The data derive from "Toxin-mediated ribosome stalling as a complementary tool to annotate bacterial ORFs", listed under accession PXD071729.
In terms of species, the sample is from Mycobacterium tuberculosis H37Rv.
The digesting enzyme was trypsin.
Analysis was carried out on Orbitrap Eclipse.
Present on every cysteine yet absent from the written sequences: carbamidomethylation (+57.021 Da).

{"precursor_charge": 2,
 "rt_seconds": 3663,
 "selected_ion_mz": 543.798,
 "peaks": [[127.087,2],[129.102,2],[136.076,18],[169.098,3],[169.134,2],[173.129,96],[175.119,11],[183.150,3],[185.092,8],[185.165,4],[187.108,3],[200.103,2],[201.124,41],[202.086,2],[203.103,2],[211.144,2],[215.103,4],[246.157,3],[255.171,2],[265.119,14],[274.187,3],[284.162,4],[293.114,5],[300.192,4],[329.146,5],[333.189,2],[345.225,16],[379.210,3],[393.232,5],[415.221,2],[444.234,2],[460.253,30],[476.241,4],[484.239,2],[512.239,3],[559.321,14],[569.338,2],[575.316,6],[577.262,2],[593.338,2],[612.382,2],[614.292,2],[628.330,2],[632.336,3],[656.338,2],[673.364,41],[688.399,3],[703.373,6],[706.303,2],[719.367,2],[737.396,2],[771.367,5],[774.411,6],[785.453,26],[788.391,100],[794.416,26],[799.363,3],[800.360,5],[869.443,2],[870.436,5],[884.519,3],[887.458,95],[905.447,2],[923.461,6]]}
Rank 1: AGALAAAIDGTR, highly likely, 90%
Modified residues: none | Molecular formula: C45H79N15O16 | Intensity explained: 4% | Backbone bonds with an ion: 6 of 11 | From protein: Serine/threonine-protein kinase PknK (pknK, P9WI65) | Residues: 1048-1059
Matched peaks:
y1	175.12
b3	200.10
y3	333.19
y6	632.34
y7	703.37
y8	774.41
Probable second peptide in the scan: SLVDNVDAVR (2+, m/z 544.29): b2 201.12, y2 274.19, b3 300.19, y3 345.23, b4 415.22, y4 460.25, y5 559.32, b6 628.33, y6 673.36, y7 788.39, y8 887.46